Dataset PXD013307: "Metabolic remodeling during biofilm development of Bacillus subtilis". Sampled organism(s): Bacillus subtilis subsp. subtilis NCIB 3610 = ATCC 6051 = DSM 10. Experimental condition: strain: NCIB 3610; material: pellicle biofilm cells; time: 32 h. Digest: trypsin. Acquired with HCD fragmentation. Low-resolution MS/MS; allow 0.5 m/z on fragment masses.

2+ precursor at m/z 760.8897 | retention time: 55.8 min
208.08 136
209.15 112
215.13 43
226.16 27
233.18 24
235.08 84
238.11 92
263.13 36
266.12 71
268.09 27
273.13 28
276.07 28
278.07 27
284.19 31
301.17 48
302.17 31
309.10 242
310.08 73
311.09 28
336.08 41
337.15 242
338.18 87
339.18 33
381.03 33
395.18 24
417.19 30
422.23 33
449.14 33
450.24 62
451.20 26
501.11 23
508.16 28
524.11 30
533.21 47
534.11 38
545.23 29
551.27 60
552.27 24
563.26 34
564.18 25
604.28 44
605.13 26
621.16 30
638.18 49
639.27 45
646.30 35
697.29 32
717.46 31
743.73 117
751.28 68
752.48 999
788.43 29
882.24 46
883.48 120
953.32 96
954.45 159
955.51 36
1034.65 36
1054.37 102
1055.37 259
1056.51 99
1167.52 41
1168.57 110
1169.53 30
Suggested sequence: QPGALTAMLNWYR, near certain
Mods: none | Molecular formula: C69H105N19O18S | Calculated monoisotopic mass: 1519.7606 Da | Mass error: +2.8 ppm | From protein: AB hydrolase superfamily protein YfhM (yfhM, O31581) | Organism: Bacillus subtilis | Measured neutral mass: 1519.765 Da | Stretches of unproven order: Q1-A4, W11-R13
Assignments: 337.15 = b_4-17; 208.08 = b_2-18; 883.48 = b_9; 1054.37 = y_8; 953.32 = y_7; 266.12 = b_3-17; 751.28 = y_5; 450.24 = b_5-17; 551.27 = b_6-17; 638.18 = y_4; 882.24 = y_6; 1167.52 = y_9; 336.08 = b_4-18; 449.14 = b_5-18; 524.11 = y_3; 552.27 = b_6-17 M+1